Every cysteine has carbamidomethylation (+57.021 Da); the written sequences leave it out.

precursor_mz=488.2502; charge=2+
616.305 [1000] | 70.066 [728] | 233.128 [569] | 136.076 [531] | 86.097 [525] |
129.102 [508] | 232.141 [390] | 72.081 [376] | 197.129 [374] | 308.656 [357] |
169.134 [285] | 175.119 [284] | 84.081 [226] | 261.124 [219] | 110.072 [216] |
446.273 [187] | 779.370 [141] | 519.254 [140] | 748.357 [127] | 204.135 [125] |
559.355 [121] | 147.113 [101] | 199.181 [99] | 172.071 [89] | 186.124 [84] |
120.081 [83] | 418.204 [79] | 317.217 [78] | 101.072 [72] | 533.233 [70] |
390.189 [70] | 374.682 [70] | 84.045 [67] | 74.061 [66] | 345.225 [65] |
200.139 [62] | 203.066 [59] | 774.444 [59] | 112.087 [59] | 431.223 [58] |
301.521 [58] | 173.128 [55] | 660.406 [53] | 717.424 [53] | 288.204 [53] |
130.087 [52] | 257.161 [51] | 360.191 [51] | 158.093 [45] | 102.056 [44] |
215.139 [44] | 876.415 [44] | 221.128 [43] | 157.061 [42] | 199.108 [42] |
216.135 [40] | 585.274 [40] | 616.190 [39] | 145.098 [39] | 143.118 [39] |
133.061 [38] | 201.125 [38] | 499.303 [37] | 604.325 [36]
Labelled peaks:
mz,ion
175.119,y1
232.141,y2
418.204,y4
519.254,y5
616.305,y6
308.656,y6++
779.370,y7
390.189,y7++
876.415,y8
197.129,b2
360.191,b3
158.093,y1-NH3
169.134,a2
199.108,internal-PT
233.128,internal-PY-CO
261.124,internal-PY
70.066,imm. P
72.081,imm. V
74.061,imm. T
112.087,imm. R-NH3
136.076,imm. Y
Sequence: VPYPTADGR 99%
Modified residues: none
Elemental formula: C43H66N12O14
Calculated monoisotopic mass: 974.4821 Da
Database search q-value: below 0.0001
Neutral mass: 974.486 Da
Stretches of unproven order: A6-D7

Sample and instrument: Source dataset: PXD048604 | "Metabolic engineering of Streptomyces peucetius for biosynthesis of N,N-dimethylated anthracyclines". Material from Streptomyces peucetius subsp. caesius was analysed. Proteins were proteolysed with trypsin. Mass spectrometer: Q Exactive HF. Fragmentation method: HCD.